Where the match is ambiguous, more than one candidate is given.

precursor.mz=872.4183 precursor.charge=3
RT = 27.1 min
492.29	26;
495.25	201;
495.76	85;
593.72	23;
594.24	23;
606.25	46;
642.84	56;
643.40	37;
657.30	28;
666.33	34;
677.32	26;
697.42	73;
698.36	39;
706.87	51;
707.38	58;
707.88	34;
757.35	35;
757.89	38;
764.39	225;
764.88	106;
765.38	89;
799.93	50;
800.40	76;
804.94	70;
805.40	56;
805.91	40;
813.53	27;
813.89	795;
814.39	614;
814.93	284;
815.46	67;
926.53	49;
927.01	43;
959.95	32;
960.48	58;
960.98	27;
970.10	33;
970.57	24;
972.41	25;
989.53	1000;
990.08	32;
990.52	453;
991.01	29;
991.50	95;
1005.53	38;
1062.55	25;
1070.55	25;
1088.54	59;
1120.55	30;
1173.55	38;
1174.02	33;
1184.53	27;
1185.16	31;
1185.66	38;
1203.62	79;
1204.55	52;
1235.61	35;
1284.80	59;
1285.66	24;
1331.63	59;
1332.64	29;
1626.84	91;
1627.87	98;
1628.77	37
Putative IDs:
#1 IRPMAQPEFDVQDVPQSANDETK [0.99]
PTMs: none | Calculated monoisotopic mass: 2614.2333 Da | Precursor error: -0.1 ppm | Intensity explained: 54% | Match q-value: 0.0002 | From protein: Trigger factor (tig, B7GSV7) | Position in protein: 85-107 | Stretches of unproven order: I1-R2, P3-Q6, P7-D10, P15-Q16, D20-E21, T22-K23
Explained peaks: 492.29 [y4], 495.25 [y9^2+], 606.25 [y5], 642.84 [b11^2+], 666.33 [y12^2+], 677.32 [y6], 697.42 [b6], 698.36 [b6 13C], 764.39 [y7], 813.89 [b14^2+], 926.53 [b16^2+], 959.95 [y17^2+], 970.10 [b17^2+], 989.53 [y9], 1005.53 [b18^2+], 1062.55 [b19^2+], 1088.54 [y10], 1173.55 [y21^2+], 1184.53 [b21^2+], 1185.66 [b10], 1203.62 [y11], 1204.55 [y11 13C], 1284.80 [b11], 1285.66 [b11 13C], 1331.63 [y12], 1332.64 [y12 13C], 1626.84 [b14], 1627.87 [b14 13C]

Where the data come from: The study's record names Bifidobacterium longum subsp. infantis and Bifidobacterium longum subsp. infantis ATCC 15697 = JCM 1222 = DSM 20088. Sample conditions: strain: ATCC 15697 (UMA 272); material: cells; medium: modified MRS with L-cysteine 0.03% only; time: mid-exponential phase. Cleavage enzyme: trypsin. Acquisition was done on Orbitrap Fusion. Low-resolution MS/MS; allow 0.5 m/z on fragment masses.